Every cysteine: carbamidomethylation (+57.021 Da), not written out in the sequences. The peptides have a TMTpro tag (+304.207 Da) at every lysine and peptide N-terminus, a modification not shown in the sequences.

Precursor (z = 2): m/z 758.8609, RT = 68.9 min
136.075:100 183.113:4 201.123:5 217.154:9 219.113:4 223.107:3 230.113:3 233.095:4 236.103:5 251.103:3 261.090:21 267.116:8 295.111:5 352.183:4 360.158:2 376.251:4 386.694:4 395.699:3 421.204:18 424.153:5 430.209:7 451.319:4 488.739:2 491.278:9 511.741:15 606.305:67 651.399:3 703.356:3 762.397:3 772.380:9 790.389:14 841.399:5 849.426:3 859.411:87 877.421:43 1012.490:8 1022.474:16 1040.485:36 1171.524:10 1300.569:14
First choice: ADDPSSYMEVV
Estimated confidence: 99%
Molecular formula: C59[13C]7H102N12[15N]2O24S
Monoisotopic mass: 1515.7088 Da
Share of listed intensity explained: 85%
Bond coverage: 9 of 10
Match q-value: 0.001
Cleavage: one end was not made by the enzyme
Residues the ladder does not order: none
Identified fragments: {"imm(Y)": 136.075, "y2": 217.154, "SY-CO internal": 223.107, "ME-CO internal": 233.095, "SY internal": 251.103, "ME internal": 261.090, "YM-CO internal": 267.116, "YM internal": 295.111, "MEV internal": 360.158, "b1": 376.251, "YME internal": 424.153, "b2": 491.278, "b3": 606.305, "b4": 703.356, "a5": 762.397, "b5-H2O": 772.380, "b5": 790.389, "a6": 849.426, "b6-H2O": 859.411, "b6": 877.421, "a7": 1012.490, "b7-H2O": 1022.474, "b7": 1040.485, "b8": 1171.524, "b9": 1300.569}

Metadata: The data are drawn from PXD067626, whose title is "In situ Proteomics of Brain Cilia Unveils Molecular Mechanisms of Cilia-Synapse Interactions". The sample was prepared from Mus musculus. The sample: extract: streptavidin-enriched biotinylated proteins; fraction: fraction 2. Protein digestion was performed with trypsin. Fragmentation = HCD.